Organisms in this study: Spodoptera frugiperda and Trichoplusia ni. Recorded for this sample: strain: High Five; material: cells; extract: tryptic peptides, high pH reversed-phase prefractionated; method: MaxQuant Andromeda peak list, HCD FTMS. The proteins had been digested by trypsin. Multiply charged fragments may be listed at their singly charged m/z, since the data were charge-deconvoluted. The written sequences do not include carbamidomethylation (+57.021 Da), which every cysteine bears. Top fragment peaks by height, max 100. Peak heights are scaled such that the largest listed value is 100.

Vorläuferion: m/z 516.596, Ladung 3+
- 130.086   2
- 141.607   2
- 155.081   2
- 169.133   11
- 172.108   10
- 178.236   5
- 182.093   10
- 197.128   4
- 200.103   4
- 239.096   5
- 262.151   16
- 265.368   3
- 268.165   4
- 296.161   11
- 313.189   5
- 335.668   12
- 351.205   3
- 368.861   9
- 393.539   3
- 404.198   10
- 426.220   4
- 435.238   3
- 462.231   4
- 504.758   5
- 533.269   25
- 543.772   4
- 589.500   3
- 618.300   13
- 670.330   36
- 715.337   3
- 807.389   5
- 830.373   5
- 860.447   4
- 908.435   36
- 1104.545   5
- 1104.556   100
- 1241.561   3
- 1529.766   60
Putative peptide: QALMPVTHHAAESR
ID confidence: 99%
Other candidates: nothing close
Modified residues: none | Chemical formula: C65H106N22O20S | Calculated mass: 1546.7674 Da | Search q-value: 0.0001 | Species: Trichoplusia ni | Neutral mass: 1546.766 Da
Identified fragments: 262.151 = y2 +SR, 462.231 = y4 +AE, 533.269 = y5 +A, 670.330 = y6 +H, 335.668 = y6^2, 807.389 = y7 +H, 404.198 = y7^2, 908.435 = y8 +T, 1104.556 = y10 +PV, 618.300 = y11^2 +M, 200.103 = b2 +QA, 313.189 = b3 +L, 182.093 = b2-H2O, 296.161 = b3-NH3, 426.220 = b4-H2O, 860.447 = b8-H2O, 172.108 = a2, 169.133 = internal PV-CO, 197.128 = internal PV, 435.238 = internal PVTH